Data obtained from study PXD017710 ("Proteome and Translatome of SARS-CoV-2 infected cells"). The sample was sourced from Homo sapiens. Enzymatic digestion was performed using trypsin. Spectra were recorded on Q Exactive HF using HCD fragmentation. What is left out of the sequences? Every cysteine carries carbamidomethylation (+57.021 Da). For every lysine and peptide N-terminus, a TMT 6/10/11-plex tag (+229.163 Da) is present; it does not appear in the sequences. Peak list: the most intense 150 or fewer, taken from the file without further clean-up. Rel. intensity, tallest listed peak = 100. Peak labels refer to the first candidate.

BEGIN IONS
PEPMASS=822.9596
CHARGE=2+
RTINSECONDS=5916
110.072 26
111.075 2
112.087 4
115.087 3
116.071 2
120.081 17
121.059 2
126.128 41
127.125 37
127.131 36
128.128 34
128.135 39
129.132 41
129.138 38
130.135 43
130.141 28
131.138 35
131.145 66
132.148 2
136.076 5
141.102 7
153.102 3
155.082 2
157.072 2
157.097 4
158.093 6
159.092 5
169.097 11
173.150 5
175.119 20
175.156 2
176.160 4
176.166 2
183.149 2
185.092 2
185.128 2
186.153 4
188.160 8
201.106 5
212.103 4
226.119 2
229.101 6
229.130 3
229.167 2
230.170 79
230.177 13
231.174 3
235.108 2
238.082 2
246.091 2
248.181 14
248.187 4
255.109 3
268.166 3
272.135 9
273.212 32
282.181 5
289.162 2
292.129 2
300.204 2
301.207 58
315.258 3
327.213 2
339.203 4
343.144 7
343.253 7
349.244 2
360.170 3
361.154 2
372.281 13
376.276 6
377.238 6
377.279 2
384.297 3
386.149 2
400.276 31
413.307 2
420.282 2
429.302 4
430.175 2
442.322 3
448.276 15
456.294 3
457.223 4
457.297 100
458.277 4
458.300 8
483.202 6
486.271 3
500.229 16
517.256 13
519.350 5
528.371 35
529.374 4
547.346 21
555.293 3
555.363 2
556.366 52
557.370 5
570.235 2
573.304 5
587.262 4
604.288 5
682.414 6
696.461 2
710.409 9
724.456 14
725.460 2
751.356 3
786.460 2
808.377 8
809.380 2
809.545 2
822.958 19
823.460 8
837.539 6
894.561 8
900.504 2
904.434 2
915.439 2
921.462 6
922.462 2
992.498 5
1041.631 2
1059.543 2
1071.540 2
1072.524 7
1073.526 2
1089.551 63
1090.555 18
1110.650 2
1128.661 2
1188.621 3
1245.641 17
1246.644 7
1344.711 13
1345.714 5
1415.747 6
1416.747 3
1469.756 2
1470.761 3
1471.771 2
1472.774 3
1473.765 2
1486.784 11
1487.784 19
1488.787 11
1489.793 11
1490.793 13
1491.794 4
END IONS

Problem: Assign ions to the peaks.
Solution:
112.087 Imm-R-NH3
120.081 Imm-F
126.128 reporter ion
127.125 reporter ion
127.131 reporter ion
128.128 reporter ion
128.135 reporter ion
129.132 reporter ion
129.138 reporter ion
130.135 reporter ion
130.141 reporter ion
131.138 reporter ion
131.145 reporter ion
132.148 reporter ion 13C
141.102 internal PA-CO
157.097 internal VG
158.093 y1-NH3
169.097 internal PA
175.119 y1
185.092 internal SP
185.128 internal AL
201.106 internal PM-CO
229.101 internal PM
230.170 whole tag
231.174 whole tag 13C
235.108 internal FS
246.091 internal MN
268.166 internal VPA
272.135 y2-NH3
273.212 a1
282.181 internal PAL
289.162 y2
292.129 internal GFS
301.207 b1
339.203 internal PALG
343.144 internal PMN
372.281 a2
400.276 b2
429.302 a3
430.175 internal SPMN
457.297 b3
458.300 b3 13C
486.271 internal PALGF
500.229 y4-NH3
517.256 y4
528.371 a4
529.374 a4 13C
556.366 b4
557.370 b4 13C
573.304 internal PALGFS
587.262 y5-NH3
604.288 y5
696.461 a6
724.456 b6
725.460 b6 13C
751.356 y6
808.377 y7
809.380 y7 13C
809.545 a7
822.958 parent^2
823.460 parent^2 13C
837.539 b7
894.561 b8
904.434 y8-NH3
921.462 y8
922.462 y8 13C
992.498 y9
1041.631 b9
1071.540 y10-H2O
1072.524 y10-NH3
1073.526 y10-NH3 13C
1089.551 y10
1090.555 y10 13C
1110.650 b10-H2O
1128.661 b10
1188.621 y11
1245.641 y12
1246.644 y12 13C
1344.711 y13
1345.714 y13 13C

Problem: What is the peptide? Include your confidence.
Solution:
1. AVGVPALGFSPMNR (confidence 99%)

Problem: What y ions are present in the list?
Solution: y1, y2, y4, y5, y6, y7, y8, y9, y10, y11, y12 and y13.

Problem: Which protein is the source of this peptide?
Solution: Aminoacylase-1 (ACY1, Q03154), residues 354 to 367.

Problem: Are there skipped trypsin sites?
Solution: No.

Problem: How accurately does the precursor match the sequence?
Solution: The calculated m/z comes out at 822.9583, for an error of +1.6 ppm.